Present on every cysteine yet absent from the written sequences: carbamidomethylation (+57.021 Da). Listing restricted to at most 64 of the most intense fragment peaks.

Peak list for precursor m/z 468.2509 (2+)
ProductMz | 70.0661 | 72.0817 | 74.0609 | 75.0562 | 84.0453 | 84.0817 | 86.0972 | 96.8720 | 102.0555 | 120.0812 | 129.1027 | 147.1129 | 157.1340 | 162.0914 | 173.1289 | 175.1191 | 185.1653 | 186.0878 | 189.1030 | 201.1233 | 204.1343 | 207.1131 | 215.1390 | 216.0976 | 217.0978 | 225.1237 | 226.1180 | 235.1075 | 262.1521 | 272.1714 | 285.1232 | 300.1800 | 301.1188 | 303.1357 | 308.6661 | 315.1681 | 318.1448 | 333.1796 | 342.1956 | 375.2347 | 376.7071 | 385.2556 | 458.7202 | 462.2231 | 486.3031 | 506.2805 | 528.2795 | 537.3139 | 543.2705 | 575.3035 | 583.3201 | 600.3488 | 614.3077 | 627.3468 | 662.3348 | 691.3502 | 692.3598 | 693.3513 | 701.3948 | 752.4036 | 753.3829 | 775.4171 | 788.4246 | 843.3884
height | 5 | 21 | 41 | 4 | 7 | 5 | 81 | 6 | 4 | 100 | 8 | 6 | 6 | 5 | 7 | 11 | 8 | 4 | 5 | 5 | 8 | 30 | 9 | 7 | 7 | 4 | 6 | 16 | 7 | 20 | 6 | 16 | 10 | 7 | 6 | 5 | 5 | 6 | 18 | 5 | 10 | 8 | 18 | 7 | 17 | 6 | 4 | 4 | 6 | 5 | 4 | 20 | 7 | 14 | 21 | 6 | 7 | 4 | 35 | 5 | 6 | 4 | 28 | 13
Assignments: {"70.0661": "imm(P)", "74.0609": "imm(T)", "86.0972": "imm(L/I)", "120.0812": "imm(F)", "175.1191": "y1", "207.1131": "a2", "215.1390": "internal TL", "216.0976": "internal TN", "217.0978": "b2-H2O", "235.1075": "b2", "272.1714": "y2", "318.1448": "b3-H2O", "342.1956": "y6-H2O++", "385.2556": "y3", "486.3031": "y4", "583.3201": "y5-NH3", "600.3488": "y5", "701.3948": "y6", "788.4246": "y7"}
Sequence: FSTNTLPR (99%)
Mods: none | Elemental formula: C41H66N12O13 | Calculated monoisotopic mass: 934.4872 Da | Explained intensity: 58%

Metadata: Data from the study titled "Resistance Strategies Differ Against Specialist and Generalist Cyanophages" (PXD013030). Experimental condition: organism: Synechococcus; treatment: cyanophage infection. enzyme=trypsin. Acquisition: HCD on Q Exactive.